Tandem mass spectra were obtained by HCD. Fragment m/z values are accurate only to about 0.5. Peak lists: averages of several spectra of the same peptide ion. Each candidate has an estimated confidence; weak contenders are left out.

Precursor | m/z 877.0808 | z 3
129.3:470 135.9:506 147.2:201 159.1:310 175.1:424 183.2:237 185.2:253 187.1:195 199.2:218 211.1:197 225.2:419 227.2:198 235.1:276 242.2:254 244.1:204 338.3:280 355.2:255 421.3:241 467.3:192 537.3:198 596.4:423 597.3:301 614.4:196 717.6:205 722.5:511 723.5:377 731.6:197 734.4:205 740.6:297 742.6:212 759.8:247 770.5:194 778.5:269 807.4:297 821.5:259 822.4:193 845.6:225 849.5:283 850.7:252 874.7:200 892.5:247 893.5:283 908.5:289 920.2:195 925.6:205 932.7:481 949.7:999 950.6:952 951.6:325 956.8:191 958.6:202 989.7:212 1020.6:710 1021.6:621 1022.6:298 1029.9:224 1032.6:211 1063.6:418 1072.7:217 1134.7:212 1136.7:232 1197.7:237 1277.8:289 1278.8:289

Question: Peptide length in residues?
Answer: Peptide length = 24 residues.

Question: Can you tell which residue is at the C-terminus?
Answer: R (arginine).

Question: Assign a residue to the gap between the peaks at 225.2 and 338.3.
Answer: Here the gap is 113.1, a match for leucine or isoleucine (L/I) with its residue mass of 113.1.

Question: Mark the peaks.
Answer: y1 +R at 175.1, y3 +VF at 421.3, y5 +WD at 722.5, y6 +V at 821.5, y7 +A at 892.5, y8 +G at 949.7, y9 +A at 1020.6, y12 +GSL at 1277.8, b2 +SH at 225.2, b3 +I at 338.3, b4 +E at 467.3, b5 +E at 596.4, b7 +PN at 807.4, b8 +T at 908.5, b10 +NN at 1136.7, immonium W at 159.1, y12 13C at 1278.8

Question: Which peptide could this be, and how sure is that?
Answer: SHIEEPNTNNSEGSLAGAVWDVFR
ID confidence: 99%

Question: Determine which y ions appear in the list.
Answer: y1, y3, y5, y6, y7, y8, y9 and y12.

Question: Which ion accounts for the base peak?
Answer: m/z 949.7 is identified as y8, representing the last 8 residues (GAVWDVFR), charge 1+.

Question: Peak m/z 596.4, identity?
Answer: At m/z 596.4 the ion is b5, which denotes the first 5 residues (SHIEE), charge 1+.

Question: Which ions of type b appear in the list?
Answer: b2, b3, b4, b5, b7, b8 and b10.